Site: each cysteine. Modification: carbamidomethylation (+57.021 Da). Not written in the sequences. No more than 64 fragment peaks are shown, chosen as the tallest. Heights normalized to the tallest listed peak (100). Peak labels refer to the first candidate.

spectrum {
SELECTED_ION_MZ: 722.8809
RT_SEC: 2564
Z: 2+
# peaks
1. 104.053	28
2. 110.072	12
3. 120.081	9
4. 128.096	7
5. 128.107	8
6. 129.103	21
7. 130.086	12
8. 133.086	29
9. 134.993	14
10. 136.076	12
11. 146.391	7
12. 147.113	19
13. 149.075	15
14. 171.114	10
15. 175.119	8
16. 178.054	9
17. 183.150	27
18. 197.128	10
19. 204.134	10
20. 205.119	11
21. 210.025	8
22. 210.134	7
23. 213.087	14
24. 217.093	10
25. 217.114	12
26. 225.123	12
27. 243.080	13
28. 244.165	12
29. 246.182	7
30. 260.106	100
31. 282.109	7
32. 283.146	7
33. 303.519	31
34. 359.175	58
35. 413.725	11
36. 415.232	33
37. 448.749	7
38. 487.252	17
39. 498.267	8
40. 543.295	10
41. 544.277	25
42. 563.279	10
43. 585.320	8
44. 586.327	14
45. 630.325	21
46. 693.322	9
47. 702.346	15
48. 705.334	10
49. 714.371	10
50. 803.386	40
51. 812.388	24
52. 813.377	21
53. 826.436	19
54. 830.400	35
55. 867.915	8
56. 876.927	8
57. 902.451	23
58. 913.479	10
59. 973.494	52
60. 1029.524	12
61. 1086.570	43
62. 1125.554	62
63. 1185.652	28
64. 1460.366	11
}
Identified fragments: [(147.113, "y1"), (204.134, "y2"), (487.252, "y5"), (544.277, "y6"), (702.346, "y8"), (803.386, "y9"), (902.451, "y10"), (973.494, "y11"), (1086.570, "y12"), (1185.652, "y13"), (260.106, "b2"), (359.175, "b3"), (543.295, "b5"), (129.103, "y1-H2O"), (130.086, "y1-NH3"), (243.080, "b2-NH3"), (714.371, "prec-NH3++"), (171.114, "AV internal"), (104.053, "immonium M")]
Top candidate: MQVIAVTSAGPGEGK
Est. probability: 0.99
Modified residues: none
Calculated monoisotopic mass: 1443.7392 Da
Precursor mass error: +5.6 ppm
Explained intensity: 45%
Precursor neutral mass: 1443.747 Da
Residues the ladder does not order: M1-Q2, S8-A9, P11-E13

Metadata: The sample was taken from Cohnella sp. Conditions of this sample: strain: 56 VKM B-36720; genome: JAZDQE000000000; material: culture supernatant (secretome); extract: in-gel tryptic digest. Cleaved with trypsin. Instrument used: Q Exactive HF. Fragmentation used: HCD.